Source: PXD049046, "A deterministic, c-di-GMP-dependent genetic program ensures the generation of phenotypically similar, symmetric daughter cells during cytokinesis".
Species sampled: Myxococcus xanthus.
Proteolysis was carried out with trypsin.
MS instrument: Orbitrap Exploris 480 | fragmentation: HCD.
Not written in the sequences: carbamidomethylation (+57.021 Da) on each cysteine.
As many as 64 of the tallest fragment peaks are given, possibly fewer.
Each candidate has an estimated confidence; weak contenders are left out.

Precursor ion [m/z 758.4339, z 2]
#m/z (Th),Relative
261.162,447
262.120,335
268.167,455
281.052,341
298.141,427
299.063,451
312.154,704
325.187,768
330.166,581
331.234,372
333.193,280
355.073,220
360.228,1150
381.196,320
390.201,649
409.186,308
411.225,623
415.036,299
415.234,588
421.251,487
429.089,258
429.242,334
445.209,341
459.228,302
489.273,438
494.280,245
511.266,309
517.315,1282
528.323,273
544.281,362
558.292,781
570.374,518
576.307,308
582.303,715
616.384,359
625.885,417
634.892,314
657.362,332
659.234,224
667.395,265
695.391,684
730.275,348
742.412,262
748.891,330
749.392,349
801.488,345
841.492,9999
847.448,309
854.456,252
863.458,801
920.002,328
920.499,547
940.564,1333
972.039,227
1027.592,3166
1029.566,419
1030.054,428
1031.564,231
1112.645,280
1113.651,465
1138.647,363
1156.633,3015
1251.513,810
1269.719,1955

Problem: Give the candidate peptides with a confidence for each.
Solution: VFIESVPQVWALK, probability 0.99

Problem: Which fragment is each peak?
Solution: int(FI) at 261.162; int(IES-H2O) at 312.154; int(VPQ) at 325.187; int(IES) at 330.166; y3 at 331.234; b3 at 360.228; int(FIE) at 390.201; y7 2+ at 421.251; b4 at 489.273; int(PQVW) at 511.266; y4 at 517.315; b5-H2O at 558.292; b5 at 576.307; int(PQVWA) at 582.303; y5 at 616.384; b6-H2O at 657.362; int(PQVWAL) at 695.391; y7 at 841.492; y8 at 940.564; y9 at 1027.592; y10 at 1156.633; y11 at 1269.719

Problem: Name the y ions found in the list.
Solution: y3, y4, y5, y7, y8, y9, y10 and y11.

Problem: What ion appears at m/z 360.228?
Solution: What appears at m/z 360.228 is b3, namely the first 3 residues (VFI), charge 1+.